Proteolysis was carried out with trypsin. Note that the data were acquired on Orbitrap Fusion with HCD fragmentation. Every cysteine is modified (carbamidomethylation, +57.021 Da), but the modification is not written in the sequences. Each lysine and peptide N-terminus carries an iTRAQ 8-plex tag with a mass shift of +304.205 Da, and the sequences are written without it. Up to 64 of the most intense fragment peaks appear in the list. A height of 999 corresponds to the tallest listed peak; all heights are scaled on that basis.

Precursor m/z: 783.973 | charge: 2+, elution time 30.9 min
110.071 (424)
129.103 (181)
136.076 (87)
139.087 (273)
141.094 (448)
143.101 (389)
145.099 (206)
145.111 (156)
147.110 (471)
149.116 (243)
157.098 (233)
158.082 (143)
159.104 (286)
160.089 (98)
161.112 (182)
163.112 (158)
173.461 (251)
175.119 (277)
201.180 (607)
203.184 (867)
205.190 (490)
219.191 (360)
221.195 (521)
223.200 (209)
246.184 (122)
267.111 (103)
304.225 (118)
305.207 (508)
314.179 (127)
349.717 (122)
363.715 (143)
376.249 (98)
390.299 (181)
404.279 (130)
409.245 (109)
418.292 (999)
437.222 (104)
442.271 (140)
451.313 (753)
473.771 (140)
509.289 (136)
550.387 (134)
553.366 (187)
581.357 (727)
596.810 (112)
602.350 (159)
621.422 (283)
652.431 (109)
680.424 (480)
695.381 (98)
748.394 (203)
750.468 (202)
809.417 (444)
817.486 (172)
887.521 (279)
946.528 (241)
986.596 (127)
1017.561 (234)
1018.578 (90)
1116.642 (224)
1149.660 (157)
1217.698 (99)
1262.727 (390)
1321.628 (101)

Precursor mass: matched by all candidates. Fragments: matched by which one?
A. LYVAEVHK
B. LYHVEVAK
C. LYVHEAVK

(C)

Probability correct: 99%
Annotation: 418.29 b_1, 451.31 y_1, 581.36 b_2, 680.42 b_3, 110.07 Imm-H, 621.42 y_3, 887.52 y_5, 946.53 b_5, 1017.56 b_6, 1116.64 b_7, 750.47 y_4, 553.37 a_2, 390.30 a_1, 817.49 b_4, 1149.66 y_7, 473.77 b_5²⁺, 509.29 b_6²⁺, 550.39 y_2, 986.60 y_6, 409.25 b_4²⁺, 652.43 a_3, 136.08 Imm-Y